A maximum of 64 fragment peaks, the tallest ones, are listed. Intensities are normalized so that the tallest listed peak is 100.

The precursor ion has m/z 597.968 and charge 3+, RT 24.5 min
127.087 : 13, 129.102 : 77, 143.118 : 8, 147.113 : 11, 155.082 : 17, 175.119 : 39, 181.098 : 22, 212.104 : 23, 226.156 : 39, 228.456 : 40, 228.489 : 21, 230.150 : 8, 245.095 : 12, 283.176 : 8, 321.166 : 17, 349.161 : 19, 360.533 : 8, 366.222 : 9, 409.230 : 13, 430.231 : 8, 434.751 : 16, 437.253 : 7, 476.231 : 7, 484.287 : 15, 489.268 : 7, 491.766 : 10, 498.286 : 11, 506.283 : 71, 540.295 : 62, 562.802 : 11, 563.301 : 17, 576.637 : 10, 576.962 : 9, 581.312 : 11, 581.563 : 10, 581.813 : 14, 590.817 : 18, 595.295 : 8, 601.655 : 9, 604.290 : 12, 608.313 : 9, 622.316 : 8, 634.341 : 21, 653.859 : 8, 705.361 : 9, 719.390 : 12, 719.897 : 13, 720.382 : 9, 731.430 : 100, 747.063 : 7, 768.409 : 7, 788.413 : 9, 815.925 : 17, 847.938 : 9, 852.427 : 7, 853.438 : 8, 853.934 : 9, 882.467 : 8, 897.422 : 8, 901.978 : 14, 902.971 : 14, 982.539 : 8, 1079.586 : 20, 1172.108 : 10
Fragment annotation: a2 (127.087); y1-H2O (129.102); y1 (147.113); b2 (155.082); y2-CH4SO (230.150); b3 (283.176); b10++ (498.286); b11++ (562.802); precursor-CH4SO+++ (576.637); y6-CH4SO (604.290); b14-H2O++ (705.361); b9 (882.467)
Candidate peptides:
- PGKLRSDAGLESDTAM[Oxidation]K 90%
PTMs: oxidation on M16
Monoisotopic mass: 1790.8833 Da
Share of listed intensity explained: 18%
Cleavages seen: 6 of 16
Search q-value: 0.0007
Protein: Nucleolar RNA helicase 2 (DDX21, Q9NR30)
Location: 2-18
Order not shown by the fragments: P1-G2, L4-G9, S12-M16
Apparently also in the isolation window: M[Oxidation]PGGPKPGGGPGLSTPGGHPKPPHR [z=4] - y1 (175.119); b2 (245.095); y3 (409.230); y4 (506.283); y6 (731.430); y10 (1079.586)

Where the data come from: The sample material stems from Homo sapiens. Sample details: strain: HEK-293T; material: nuclear extract; extract: mNeonGreen-Trap immunoprecipitation. The peptides result from digestion with trypsin. Spectra were acquired by HCD fragmentation; the instrument was Orbitrap Exploris 480.